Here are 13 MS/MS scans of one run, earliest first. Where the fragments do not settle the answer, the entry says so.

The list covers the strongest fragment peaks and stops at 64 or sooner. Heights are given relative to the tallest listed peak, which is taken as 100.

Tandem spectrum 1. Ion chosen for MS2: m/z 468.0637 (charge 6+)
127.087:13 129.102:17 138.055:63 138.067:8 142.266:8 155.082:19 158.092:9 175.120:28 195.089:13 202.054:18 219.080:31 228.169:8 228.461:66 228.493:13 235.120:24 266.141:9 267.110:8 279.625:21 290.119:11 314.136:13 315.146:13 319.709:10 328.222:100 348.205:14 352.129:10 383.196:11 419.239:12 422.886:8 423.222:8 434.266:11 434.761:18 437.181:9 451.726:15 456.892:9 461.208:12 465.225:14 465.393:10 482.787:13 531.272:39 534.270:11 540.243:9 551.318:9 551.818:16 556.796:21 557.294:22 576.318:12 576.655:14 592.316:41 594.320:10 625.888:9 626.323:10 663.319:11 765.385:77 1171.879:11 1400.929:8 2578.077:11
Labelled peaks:
* 175.120 = y1 +R
* 328.222 = y5^2+
* 434.266 = y7^2+ +PD
* 482.787 = y8^2+ +P
* 551.318 = y9^2+ +H
* 576.318 = y15^3+
* 195.089 = b2 +HG
* 279.625 = b5^2+ +HEP
* 315.146 = b6^2+ +A
* 437.181 = b8^2+ +ED
* 158.092 = y1-NH3
* 319.709 = y5-NH3^2+
* 314.136 = b3-H2O
* 551.818 = y9^2+ isotope
* 576.655 = y15^3+ isotope
Best candidate: HGHEPAEDSDPLSRGDHPPDKRPVR picked at isotope +2
Confidence: probable, 90%
Mods: none; Formula: C117H181N41O40; Bond coverage: 10 of 24; Neutral mass: 2802.339 Da (M+2 peak)

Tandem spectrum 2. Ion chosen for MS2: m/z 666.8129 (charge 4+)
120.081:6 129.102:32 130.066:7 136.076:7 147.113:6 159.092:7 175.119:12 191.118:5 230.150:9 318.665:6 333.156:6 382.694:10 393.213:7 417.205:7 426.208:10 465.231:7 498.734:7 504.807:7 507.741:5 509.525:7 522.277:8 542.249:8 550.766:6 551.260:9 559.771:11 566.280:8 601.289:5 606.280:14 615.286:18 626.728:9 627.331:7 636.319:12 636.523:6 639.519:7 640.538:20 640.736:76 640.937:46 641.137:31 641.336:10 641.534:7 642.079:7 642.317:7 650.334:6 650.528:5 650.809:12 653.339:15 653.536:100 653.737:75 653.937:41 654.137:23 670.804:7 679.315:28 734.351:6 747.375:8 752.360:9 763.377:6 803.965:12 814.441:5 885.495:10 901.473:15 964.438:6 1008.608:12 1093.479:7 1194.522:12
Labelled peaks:
* 147.113 = y1 +K
* 465.231 = y5
* 566.280 = y6 +T
* 752.360 = y7 +W
* 964.438 = y9 +T[Dehydrated]E
* 1093.479 = y10 +E
* 1194.522 = y11 +T
* 522.277 = b4
* 636.319 = b5 +N
* 318.665 = b5^2+
* 382.694 = b6^2+ +Q
* 426.208 = b7^2+ +S
* 507.741 = b8^2+ +Y
* 551.260 = b9^2+ +S
* 615.286 = b10^2+ +Q
* 650.809 = b11^2+ +A
* 679.315 = b12^2+ +G
* 129.102 = y1-H2O
* 734.351 = y7-H2O
* 120.081 = b2-NH3^2+
* 417.205 = b7-H2O^2+
* 498.734 = b8-H2O^2+
* 542.249 = b9-H2O^2+
* 606.280 = b10-H2O^2+
* 670.804 = b12-NH3^2+
* 136.076 = Y immonium
* 159.092 = W immonium
Best candidate: RVEHNQSYSQAGITET[Dehydrated]EWTSGSSK
Confidence: uncertain, 40%
Alternative assignments: RVEHNQSYSQAGITETE[Dehydrated]WTSGSSK (outside chance, 30%); RVEHNQSYSQAGIT[Dehydrated]ETEWTSGSSK (outside chance, 10%); RVEHNQSYSQAGITE[Dehydrated]TEWTSGSSK (outside chance, 5%)
Neutral mass: 2663.222 Da

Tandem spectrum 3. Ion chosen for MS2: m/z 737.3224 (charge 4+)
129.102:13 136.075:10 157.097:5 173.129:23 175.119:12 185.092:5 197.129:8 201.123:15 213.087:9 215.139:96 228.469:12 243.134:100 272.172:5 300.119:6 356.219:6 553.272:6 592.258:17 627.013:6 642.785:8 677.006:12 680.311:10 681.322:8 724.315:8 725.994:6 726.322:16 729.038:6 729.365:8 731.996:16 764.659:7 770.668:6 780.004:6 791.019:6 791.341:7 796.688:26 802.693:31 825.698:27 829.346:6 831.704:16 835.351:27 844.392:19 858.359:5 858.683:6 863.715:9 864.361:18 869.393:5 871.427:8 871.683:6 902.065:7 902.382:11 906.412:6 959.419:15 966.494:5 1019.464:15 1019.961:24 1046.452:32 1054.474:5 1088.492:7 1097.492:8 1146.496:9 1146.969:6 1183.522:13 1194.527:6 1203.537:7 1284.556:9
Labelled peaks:
* 175.119 = y1 +R
* 553.272 = y4 +YSQ
* 681.322 = y5 +Q
* 844.392 = y6 +Y
* 959.419 = y7 +D
* 1046.452 = y8 +S
* 1183.522 = y9 +H
* 592.258 = y9^2+
* 1284.556 = y10 +T
* 642.785 = y10^2+
* 724.315 = y11^2+ +Y
* 906.412 = y14^2+ +RAH
* 1019.464 = y16^2+ +PE
* 1146.496 = y18^2+ +SS[Phospho]
* 764.659 = y18^3+
* 835.351 = y20^3+ +PD
* 864.361 = y21^3+ +S
* 902.065 = y22^3+ +I
* 243.134 = b2 +LE
* 356.219 = b3 +I
* 1097.492 = y18-H3PO4^2+
* 1203.537 = y20-H3PO4^2+
* 215.139 = a2
* 157.097 = internal SP-CO
* 173.129 = internal IS-CO
* 185.092 = internal SP
* 201.123 = internal IS
* 213.087 = internal PD
* 300.119 = internal SPD
* 136.075 = Y immonium
* 1019.961 = y16^2+ isotope
Best candidate: LEISPDSS[Phospho]PERAHYTHSDYQYSQR
Confidence: favoured, 75%
Alternative assignments: LEISPDS[Phospho]SPERAHYTHSDYQYSQR (outside chance, 20%)
Neutral mass: 2945.260 Da

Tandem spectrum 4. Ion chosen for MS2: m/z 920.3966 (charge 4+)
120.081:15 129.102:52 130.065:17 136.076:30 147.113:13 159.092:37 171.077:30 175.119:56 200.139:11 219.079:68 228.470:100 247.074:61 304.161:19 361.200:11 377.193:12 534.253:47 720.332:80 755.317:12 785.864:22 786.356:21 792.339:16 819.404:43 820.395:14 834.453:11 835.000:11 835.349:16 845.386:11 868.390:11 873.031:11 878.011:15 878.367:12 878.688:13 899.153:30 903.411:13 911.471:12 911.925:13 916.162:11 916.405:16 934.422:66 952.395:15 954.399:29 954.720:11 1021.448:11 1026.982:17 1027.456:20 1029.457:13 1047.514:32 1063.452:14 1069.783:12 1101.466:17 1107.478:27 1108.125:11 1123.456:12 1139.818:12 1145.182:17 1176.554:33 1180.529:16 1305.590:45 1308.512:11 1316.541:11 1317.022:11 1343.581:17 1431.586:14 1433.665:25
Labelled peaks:
* 175.119 = y1 +R
* 304.161 = y2 +E
* 534.253 = y4 +TE
* 720.332 = y5 +W
* 819.404 = y6 +V
* 934.422 = y7 +D
* 1047.514 = y8 +I
* 1176.554 = y9 +E
* 1305.590 = y10 +E
* 1433.665 = y11 +Q
* 785.864 = y12^2+ +H
* 1026.982 = y16^2+
* 1123.456 = b19^2+
* 835.000 = b21^3+ +QE
* 1316.541 = b22^2+ +E
* 878.011 = b22^3+
* 916.405 = y7-H2O
* 120.081 = F immonium
* 136.076 = Y immonium
* 159.092 = W immonium
Best candidate: DM[Oxidation]INKQD[Dehydrated]CKYGDNCTFAYHQEEIDVWTEER
Confidence: outside chance, 10%
Alternative assignments: DM[Oxidation]INKQDCKYGD[Dehydrated]NCTFAYHQEEIDVWTEER (outside chance, 10%); D[Dehydrated]M[Oxidation]INKQDCKYGDNCTFAYHQEEIDVWTEER (outside chance, 10%); anything else (favoured, 70%)
Neutral mass: 3677.557 Da

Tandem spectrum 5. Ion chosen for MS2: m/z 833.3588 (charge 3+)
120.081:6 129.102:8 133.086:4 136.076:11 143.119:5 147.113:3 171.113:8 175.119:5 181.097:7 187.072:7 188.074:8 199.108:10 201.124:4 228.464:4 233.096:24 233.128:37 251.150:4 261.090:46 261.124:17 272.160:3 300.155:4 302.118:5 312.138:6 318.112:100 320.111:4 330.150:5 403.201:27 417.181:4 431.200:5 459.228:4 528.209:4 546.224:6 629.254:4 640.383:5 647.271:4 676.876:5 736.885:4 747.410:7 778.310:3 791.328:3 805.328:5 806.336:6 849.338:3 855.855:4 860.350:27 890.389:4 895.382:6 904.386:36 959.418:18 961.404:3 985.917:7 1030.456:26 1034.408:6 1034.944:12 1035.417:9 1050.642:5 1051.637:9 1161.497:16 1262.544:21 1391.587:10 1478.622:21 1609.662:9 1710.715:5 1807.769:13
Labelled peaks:
* 175.119 = y1 +R
* 860.350 = y8
* 959.418 = y9 +V
* 1030.456 = y10 +A
* 1161.497 = y11 +M
* 1262.544 = y12 +T
* 1391.587 = y13 +E
* 1478.622 = y14 +S
* 1609.662 = y15 +M
* 805.328 = y15^2+
* 1710.715 = y16 +T
* 855.855 = y16^2+
* 1807.769 = y17 +P
* 904.386 = y17^2+
* 985.917 = y18^2+ +Y
* 261.090 = b2 +ME
* 318.112 = b3 +G
* 431.200 = b4 +L
* 895.382 = y17-H2O^2+
* 233.096 = a2
* 403.201 = a4
* 143.119 = internal GL-CO
* 171.113 = internal GL
* 181.097 = internal PT-H2O
* 187.072 = internal EG
* 199.108 = internal PT
* 233.128 = internal PY-CO
* 261.124 = internal PY
* 300.155 = internal EGL
* 312.138 = internal PTM-H2O
* 330.150 = internal PTM
* 417.181 = internal PTMS
* 546.224 = internal PTMSE
* 647.271 = internal PTMSET
* 136.076 = Y immonium
Best candidate: MEGLPYPTMSETMAVCS[Dehydrated]H[Oxidation]LGSCR
Confidence: probable, 90%
Mods: dehydration on S17 and oxidation on H18; Formula: C103H164N28O34S5; Bond coverage: 15 of 22; Neutral mass: 2497.055 Da

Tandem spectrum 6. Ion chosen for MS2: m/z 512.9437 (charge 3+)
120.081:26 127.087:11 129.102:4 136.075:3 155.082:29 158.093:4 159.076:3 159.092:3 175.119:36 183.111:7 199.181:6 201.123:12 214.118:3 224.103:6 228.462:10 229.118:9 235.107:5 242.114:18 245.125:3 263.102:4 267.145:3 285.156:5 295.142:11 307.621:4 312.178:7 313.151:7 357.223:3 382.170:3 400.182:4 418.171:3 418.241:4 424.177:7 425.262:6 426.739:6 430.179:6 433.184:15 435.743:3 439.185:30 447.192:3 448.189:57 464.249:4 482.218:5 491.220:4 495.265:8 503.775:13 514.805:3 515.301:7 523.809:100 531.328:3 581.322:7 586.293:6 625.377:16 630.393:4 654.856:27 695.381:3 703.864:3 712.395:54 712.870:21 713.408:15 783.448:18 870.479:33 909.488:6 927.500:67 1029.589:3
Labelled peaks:
* 175.119 = y1 +R
* 418.241 = y4 +GVS
* 531.328 = y5 +L
* 630.393 = y6 +V
* 523.809 = y9^2+ +PYR
* 581.322 = y10^2+ +D
* 654.856 = y11^2+ +F
* 229.118 = b2 +LD
* 158.093 = y1-NH3
* 245.125 = y2-NH3
* 1029.589 = y9-NH3
* 514.805 = y9-H2O^2+
* 201.123 = a2
* 120.081 = F immonium
* 136.075 = Y immonium
Best candidate: LDFDPYRVLGVSR
Confidence: secure, 99%
Mods: none; Formula: C70H109N19O20; Bond coverage: 7 of 12; Neutral mass: 1535.809 Da; Peptide ends: one end was not made by the enzyme

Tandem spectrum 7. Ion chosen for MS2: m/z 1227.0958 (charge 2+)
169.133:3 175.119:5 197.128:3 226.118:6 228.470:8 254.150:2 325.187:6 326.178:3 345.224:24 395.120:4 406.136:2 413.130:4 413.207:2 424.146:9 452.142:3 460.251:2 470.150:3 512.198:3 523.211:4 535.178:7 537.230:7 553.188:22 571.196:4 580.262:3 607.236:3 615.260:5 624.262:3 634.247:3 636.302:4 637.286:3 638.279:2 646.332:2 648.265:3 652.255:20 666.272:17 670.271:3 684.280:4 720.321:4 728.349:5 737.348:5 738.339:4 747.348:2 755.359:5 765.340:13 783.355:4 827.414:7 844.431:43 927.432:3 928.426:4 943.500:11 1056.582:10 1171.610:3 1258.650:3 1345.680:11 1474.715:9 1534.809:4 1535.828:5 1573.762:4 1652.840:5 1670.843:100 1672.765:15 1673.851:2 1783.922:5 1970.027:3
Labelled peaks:
* 175.119 = y1 +R
* 345.224 = y3 +GI
* 460.251 = y4 +D
* 646.332 = y5 +W
* 844.431 = y7 +PT
* 943.500 = y8 +V
* 1056.582 = y9 +I
* 1171.610 = y10 +D
* 1258.650 = y11 +S
* 1345.680 = y12 +S
* 1474.715 = y13 +E
* 1670.843 = y15 +PV
* 1783.922 = y16 +I
* 512.198 = b5
* 670.271 = b7 +GT
* 783.355 = b8 +I
* 1652.840 = y15-H2O
* 652.255 = b7-H2O
* 765.340 = b8-H2O
* 755.359 = a8
* 169.133 = internal PV-CO
* 197.128 = internal PV
* 413.130 = internal EN[Ammonia-loss]GE
* 615.260 = internal PVESSD
Best candidate: VEN[Ammonia-loss]GEGTIPVESSDIVPTWDGIR
Confidence: favoured, 70%
Alternative assignments: anything else (outside chance, 30%)
Neutral mass: 2452.177 Da

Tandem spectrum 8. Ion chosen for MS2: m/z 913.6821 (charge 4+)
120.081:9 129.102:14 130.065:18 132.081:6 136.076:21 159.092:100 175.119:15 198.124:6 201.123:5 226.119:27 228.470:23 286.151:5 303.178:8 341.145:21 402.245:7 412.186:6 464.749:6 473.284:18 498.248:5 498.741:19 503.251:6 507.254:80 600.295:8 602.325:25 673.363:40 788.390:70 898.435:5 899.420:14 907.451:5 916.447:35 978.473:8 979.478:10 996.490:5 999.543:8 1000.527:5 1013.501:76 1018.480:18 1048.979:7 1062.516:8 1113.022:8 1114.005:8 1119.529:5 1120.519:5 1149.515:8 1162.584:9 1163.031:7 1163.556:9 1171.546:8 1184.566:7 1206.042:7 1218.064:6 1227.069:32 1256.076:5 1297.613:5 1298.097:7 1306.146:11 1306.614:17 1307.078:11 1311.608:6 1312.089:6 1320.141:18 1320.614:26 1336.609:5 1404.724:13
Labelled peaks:
* 175.119 = y1 +R
* 303.178 = y2 +Q
* 402.245 = y3 +V
* 473.284 = y4 +A
* 602.325 = y5 +E
* 673.363 = y6 +A
* 788.390 = y7 +D
* 916.447 = y8 +Q
* 1013.501 = y9 +P
* 507.254 = y9^2+
* 600.295 = y10^2+ +W
* 1163.031 = b22^2+
* 1227.069 = b23^2+ +Q
* 286.151 = y2-NH3
* 898.435 = y8-H2O
* 899.420 = y8-NH3
* 498.248 = y9-H2O^2+
* 498.741 = y9-NH3^2+
* 1218.064 = b23-H2O^2+
* 201.123 = a2
* 198.124 = internal PQ-CO
* 226.119 = internal PQ
* 341.145 = internal PQD
* 412.186 = internal PQDA
* 136.076 = Y immonium
* 159.092 = W immonium
Best candidate: LDKPCPAYVEPM[Oxidation]T[Dehydrated]VVCHLEGSGQWPQDAEAVQR
Confidence: outside chance, 10%
Alternative assignments: LD[Dehydrated]KPCPAYVEPM[Oxidation]TVVCHLEGSGQWPQDAEAVQR (outside chance, 10%); LDKPCPAYVEPM[Oxidation]TVVCHLE[Dehydrated]GSGQWPQDAEAVQR (outside chance, 5%); LDKPCPAYVE[Dehydrated]PM[Oxidation]TVVCHLEGSGQWPQDAEAVQR (outside chance, 5%); anything else (favoured, 70%)
Neutral mass: 3650.699 Da

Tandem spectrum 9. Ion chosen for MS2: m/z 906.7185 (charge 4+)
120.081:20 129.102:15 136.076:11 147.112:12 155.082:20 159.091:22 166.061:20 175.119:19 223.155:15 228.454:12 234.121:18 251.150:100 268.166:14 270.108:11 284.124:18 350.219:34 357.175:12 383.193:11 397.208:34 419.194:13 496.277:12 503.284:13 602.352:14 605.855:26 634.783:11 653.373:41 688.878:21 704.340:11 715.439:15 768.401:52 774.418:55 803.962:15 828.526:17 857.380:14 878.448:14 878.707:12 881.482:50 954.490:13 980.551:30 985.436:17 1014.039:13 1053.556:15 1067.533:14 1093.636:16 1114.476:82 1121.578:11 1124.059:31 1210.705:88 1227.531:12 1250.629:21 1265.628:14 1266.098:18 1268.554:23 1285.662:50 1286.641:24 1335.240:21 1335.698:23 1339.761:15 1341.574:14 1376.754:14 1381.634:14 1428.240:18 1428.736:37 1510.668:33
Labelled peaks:
* 175.119 = y1 +R
* 653.373 = y5
* 881.482 = y7 +LD
* 980.551 = y8 +V
* 1093.636 = y9 +L
* 1376.754 = y12 +PGE
* 688.878 = y12^2+
* 1014.039 = y18^2+
* 1121.578 = y20^2+ +TN
* 1285.662 = y23^2+ +AQE
* 251.150 = b2 +LH
* 350.219 = b3 +V
* 768.401 = b7
* 954.490 = b8 +W
* 1053.556 = b9 +V
* 1124.059 = b20^2+
* 1265.628 = b23^2+ +PGE
* 1428.240 = b26^2+ +LVL
* 878.448 = y16-H2O^2+
* 223.155 = a2
* 155.082 = internal PG
* 284.124 = internal DPA
* 397.208 = internal PGEL
* 419.194 = internal VGDF
* 496.277 = internal PGELV
* 120.081 = F immonium
* 159.091 = W immonium
* 1428.736 = b26^2+ isotope
Best candidate: LHVGDFVWVAQETNPRDPANPGELVLDHIVER picked at isotope +1
Confidence: probable, 90%
Mods: none; Formula: C162H248N46O49; Bond coverage: 14 of 31; Neutral mass: 3622.845 Da (M+1 peak)

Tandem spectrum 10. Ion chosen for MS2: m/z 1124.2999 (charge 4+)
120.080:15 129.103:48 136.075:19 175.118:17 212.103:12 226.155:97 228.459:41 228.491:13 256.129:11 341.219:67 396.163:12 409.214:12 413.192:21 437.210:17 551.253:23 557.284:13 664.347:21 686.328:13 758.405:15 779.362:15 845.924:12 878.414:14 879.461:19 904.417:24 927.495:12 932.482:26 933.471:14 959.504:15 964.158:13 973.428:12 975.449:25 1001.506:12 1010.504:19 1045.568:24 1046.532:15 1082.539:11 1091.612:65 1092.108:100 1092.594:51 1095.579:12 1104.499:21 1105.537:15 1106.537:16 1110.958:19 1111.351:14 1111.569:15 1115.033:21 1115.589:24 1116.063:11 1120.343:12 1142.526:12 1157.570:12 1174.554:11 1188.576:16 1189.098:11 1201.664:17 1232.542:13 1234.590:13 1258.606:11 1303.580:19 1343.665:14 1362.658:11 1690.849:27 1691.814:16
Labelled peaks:
* 341.219 = y3 +PKP
* 557.284 = y5 +TD
* 686.328 = y6 +E
* 904.417 = y8 +SM
* 975.449 = y9 +A
* 1104.499 = y10 +E
* 1232.542 = y11 +Q
* 1303.580 = y12 +A
* 413.192 = b3 +QFH
* 1188.576 = b20^2+
* 226.155 = y2-H2O
* 1115.033 = y20-H2O^2+
* 396.163 = b3-NH3
* 879.461 = b15-H2O^2+
* 120.080 = F immonium
Best candidate: QFHVLLSTIHELQQTLENDEKLSEVEEAQEASMETDPKP picked at isotope +1
Confidence: probable, 85%
Alternative assignments: anything else (outside chance, 15%)
Mods: none; Formula: C193H306N50O71S; Bond coverage: 10 of 38; Neutral mass: 4493.170 Da (M+1 peak)

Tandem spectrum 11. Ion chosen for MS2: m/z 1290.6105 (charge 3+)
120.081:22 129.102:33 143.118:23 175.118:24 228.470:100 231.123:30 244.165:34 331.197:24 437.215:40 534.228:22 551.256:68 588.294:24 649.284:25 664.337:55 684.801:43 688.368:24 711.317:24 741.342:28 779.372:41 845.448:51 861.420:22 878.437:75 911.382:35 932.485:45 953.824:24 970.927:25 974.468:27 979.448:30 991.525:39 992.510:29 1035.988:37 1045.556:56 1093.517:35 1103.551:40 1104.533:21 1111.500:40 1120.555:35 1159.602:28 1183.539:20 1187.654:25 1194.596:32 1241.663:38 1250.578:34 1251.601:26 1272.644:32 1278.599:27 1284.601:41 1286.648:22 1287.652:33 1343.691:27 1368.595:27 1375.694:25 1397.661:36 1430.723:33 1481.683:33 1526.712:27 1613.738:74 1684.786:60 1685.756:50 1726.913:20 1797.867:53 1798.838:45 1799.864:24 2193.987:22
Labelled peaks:
* 244.165 = y2 +PK
* 331.197 = y3 +S
* 588.294 = y5 +QE
* 845.448 = y7 +EK
* 974.468 = y8 +E
* 1250.578 = y10 +FE
* 1397.661 = y11 +F
* 1526.712 = y12 +E
* 1613.738 = y13 +S
* 1684.786 = y14 +A
* 1797.867 = y15 +L
* 711.317 = b6
* 911.382 = b8 +AE
* 1111.500 = b10 +SI
* 649.284 = b12^2+ +AD
* 1368.595 = b13 +A
* 684.801 = b13^2+
* 1481.683 = b14 +L
* 741.342 = b14^2+
* 979.448 = b19^2+
* 1035.988 = b20^2+ +I
* 129.102 = y1-H2O
* 970.927 = b19-NH3^2+
* 120.081 = F immonium
Best candidate: KHSDNEAESIADALSSTSNILASEFFEEEKQESPK picked at isotope +2
Confidence: secure, 99%
Mods: none; Formula: C164H255N43O65; Bond coverage: 18 of 34; Neutral mass: 3868.810 Da (M+2 peak)

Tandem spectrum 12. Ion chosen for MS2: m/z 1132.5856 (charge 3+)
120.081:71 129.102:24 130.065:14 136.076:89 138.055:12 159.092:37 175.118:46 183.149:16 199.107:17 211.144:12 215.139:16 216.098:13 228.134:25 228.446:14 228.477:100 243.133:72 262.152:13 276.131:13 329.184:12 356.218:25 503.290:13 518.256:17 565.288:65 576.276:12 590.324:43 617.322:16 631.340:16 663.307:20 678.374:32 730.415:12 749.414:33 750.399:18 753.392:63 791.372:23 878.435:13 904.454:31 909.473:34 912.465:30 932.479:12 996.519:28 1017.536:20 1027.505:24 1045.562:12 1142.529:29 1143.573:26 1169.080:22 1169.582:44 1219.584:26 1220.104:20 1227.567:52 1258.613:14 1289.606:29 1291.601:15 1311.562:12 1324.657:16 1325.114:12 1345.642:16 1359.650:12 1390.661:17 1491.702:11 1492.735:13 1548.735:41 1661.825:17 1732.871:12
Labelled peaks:
* 576.276 = y4
* 663.307 = y5 +S
* 791.372 = y6 +Q
* 904.454 = y7 +I
* 1017.536 = y8 +I
* 1491.702 = y12
* 1548.735 = y13 +G
* 1661.825 = y14 +L
* 1732.871 = y15 +A
* 1169.080 = y21^2+
* 1219.584 = y22^2+ +T
* 243.133 = b2 +IE
* 356.218 = b3 +L
* 503.290 = b4 +F
* 631.340 = b6 +GA
* 730.415 = b7 +V
* 129.102 = y1-H2O
* 130.065 = y2-NH3^2+
* 1324.657 = y24-NH3^2+
* 215.139 = a2
* 228.134 = internal GAV
* 329.184 = internal QVT
* 120.081 = F immonium
* 136.076 = Y immonium
* 159.092 = W immonium
* 1169.582 = y21^2+ isotope
Best candidate: IELFGAVQVTPLSSGYALGSSNWIIQSHYEK picked at isotope +1
Confidence: secure, 99%
Mods: none; Formula: C156H236N38O47; Bond coverage: 16 of 30; Neutral mass: 3394.735 Da (M+1 peak)

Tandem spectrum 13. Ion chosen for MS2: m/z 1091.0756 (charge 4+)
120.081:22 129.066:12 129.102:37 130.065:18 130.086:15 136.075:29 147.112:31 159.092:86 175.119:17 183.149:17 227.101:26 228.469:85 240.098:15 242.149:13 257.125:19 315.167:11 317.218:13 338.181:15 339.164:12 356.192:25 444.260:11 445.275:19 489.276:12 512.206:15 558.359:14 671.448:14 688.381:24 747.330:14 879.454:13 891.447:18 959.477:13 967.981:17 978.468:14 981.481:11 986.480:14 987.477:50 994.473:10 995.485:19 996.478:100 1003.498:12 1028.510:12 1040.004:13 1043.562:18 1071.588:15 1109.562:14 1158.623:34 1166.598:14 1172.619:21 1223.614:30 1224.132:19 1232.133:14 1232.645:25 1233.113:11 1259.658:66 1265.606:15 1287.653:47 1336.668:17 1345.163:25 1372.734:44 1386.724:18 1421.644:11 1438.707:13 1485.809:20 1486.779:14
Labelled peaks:
* 147.112 = y1 +K
* 317.218 = y3 +AV
* 445.275 = y4 +Q
* 558.359 = y5 +L
* 671.448 = y6 +L
* 1172.619 = y10
* 1259.658 = y11 +S
* 1372.734 = y12 +I
* 1485.809 = y13 +L
* 257.125 = b2 +QQ
* 356.192 = b3 +V
* 1232.133 = b23^2+
* 1345.163 = b25^2+ +PE
* 129.102 = y1-H2O
* 130.086 = y1-NH3
* 240.098 = b2-NH3
* 338.181 = b3-H2O
* 339.164 = b3-NH3
* 1166.598 = b22-NH3^2+
* 1223.614 = b23-NH3^2+
* 1336.668 = b25-NH3^2+
* 444.260 = internal PFAK
* 512.206 = internal PGQDN
* 120.081 = F immonium
* 159.092 = W immonium
Best candidate: QQVPFAKPLPTFAKPTAEPGQDNPEWLISEDWALLQAVK picked at isotope +1
Confidence: probable, 90%
Mods: none; Formula: C203H307N49O58; Bond coverage: 13 of 38; Neutral mass: 4360.273 Da (M+1 peak)

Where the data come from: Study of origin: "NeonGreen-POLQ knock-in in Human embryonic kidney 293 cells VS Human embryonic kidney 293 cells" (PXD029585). Sample species: Homo sapiens. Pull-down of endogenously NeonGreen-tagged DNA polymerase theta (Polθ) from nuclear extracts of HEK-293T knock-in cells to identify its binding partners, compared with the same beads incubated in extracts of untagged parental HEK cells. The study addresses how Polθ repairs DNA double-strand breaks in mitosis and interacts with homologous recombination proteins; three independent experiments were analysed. Sample details: strain: HEK-293T; material: nuclear extract; extract: mNeonGreen-Trap immunoprecipitation. Enzyme: trypsin. Peptides were fragmented with HCD and the spectra were recorded on Orbitrap Exploris 480.